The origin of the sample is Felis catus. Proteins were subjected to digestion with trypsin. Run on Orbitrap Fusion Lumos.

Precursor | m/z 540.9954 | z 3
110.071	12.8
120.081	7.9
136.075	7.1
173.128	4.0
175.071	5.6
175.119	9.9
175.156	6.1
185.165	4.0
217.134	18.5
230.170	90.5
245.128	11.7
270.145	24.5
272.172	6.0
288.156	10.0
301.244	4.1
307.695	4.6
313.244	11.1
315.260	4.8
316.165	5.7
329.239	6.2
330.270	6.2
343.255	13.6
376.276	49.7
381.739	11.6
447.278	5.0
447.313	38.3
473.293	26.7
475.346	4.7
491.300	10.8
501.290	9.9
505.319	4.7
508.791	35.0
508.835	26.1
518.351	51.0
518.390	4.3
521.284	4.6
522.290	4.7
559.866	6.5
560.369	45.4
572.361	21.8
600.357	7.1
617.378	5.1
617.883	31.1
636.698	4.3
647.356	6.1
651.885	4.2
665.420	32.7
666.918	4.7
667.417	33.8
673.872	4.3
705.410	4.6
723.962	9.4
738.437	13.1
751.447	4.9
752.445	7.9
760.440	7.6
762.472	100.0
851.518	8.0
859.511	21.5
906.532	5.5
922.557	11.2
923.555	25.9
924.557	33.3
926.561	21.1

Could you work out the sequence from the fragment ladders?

The 3+ precursor at m/z 540.9954 corresponds to a neutral mass of 1619.964 Da.

y ladder from the C-terminus, baseline water + proton = 19.018:
y1 376.276: +357.258 = K(+229.16)
y2 447.313: +71.037 = A
y3 518.351: +71.038 = A
y4 665.420: +147.069 = F
y5 762.472: +97.052 = P
Whole peptide (MH+) minus the last y ion: 858.50 = an unassigned stretch

Beginning at a proton (1.007), read the b ions from the N-terminus:
b2 175.071: +174.064 = a gap consistent with S + S
b3 288.156: +113.085 = L/I
b 859.511: +571.355 = an unassigned stretch

These singly charged ions give only part of the sequence: [gap 174.064]L[gap 571.355]PFAAK[TMT6plex]. L stands for leucine or isoleucine, which have the same mass.

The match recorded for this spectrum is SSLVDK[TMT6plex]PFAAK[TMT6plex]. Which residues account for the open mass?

174.064 Da is SS, whose residues add up to 174.064.
571.355 Da is VDK[TMT6plex], whose residues add up to 571.353.
The whole peptide comes to 1619.965 Da, against 1619.964 measured.

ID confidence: 99%
Peak labels: 762.472: y5, 230.170: intact tag, 518.351: y3, 376.276: y1, 560.369: y6++, 447.313: y2, 667.417: y8++, 665.420: y4, 617.883: y7++, 473.293: internal DK[TMT6plex], 270.145: b3-H2O, 572.361: internal VDK[TMT6plex], 859.511: b6, 217.134: internal PF-CO, 245.128: internal PF, 381.739: y5++, 288.156: b3, 723.962: y9++, 120.081: immonium F, 316.165: internal PFA, 175.071: b2